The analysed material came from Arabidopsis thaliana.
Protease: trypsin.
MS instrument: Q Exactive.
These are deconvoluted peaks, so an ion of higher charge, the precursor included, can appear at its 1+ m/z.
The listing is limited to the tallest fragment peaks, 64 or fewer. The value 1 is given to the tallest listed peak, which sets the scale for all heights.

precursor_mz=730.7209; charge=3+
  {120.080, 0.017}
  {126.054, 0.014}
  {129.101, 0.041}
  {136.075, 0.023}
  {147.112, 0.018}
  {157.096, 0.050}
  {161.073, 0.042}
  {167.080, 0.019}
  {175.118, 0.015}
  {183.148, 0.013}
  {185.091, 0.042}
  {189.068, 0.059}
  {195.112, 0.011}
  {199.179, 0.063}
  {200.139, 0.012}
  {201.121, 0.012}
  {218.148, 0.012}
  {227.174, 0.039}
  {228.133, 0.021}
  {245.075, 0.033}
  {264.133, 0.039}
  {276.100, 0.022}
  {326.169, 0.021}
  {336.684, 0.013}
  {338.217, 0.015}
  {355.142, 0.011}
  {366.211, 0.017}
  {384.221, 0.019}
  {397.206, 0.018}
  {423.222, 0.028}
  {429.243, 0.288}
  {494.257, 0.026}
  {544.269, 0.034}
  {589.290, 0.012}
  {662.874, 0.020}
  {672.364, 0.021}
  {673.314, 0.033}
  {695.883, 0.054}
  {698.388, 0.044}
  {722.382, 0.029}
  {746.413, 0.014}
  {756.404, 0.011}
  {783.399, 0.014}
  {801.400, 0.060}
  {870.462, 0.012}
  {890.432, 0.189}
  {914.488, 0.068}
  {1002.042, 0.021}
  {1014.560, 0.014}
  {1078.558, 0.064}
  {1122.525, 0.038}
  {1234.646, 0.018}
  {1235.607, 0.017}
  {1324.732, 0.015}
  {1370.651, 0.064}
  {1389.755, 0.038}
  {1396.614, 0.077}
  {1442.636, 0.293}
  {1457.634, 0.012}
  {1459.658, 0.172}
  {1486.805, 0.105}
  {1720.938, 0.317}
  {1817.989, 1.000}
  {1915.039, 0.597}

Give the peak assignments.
{"129.101": "y_1-H2O", "147.112": "y_1", "157.096": "int(SP-CO)", "161.073": "a_2", "167.080": "int(SP-H2O)", "185.091": "int(SP)", "189.068": "b_2", "195.112": "int(PP)", "199.179": "int(II-CO)", "200.139": "y_2-H2O", "201.121": "y_2-NH3", "218.148": "y_2", "227.174": "int(II)", "276.100": "b_3", "326.169": "int(PLD)", "336.684": "y_6 2+", "355.142": "b_4-H2O", "397.206": "int(PLDA)", "423.222": "int(PPLD)", "429.243": "y_4", "494.257": "int(PPLDA)", "544.269": "y_5", "662.874": "y_12 2+", "672.364": "y_6", "698.388": "y_13 2+", "783.399": "y_7-H2O", "801.400": "y_7", "914.488": "y_8", "1324.732": "y_12", "1720.938": "y_16", "1817.989": "y_17", "1915.039": "y_18"}

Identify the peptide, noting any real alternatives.
GMSPPPLDAPLSIIEKDPNAK
Confidence: 0.99

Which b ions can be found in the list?
b2 and b3.

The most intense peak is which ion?
The peak at m/z 1817.989 belongs to y_17, i.e. the last 17 residues (PPLDAPLSIIEKDPNAK), charge 1+.

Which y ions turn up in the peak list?
y1, y2, y4, y5, y6, y7, y8, y12, y13, y16, y17 and y18.

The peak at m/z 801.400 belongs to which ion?
The peak at m/z 801.400 is y_7: the last 7 residues (EKDPNAK), charge 1+.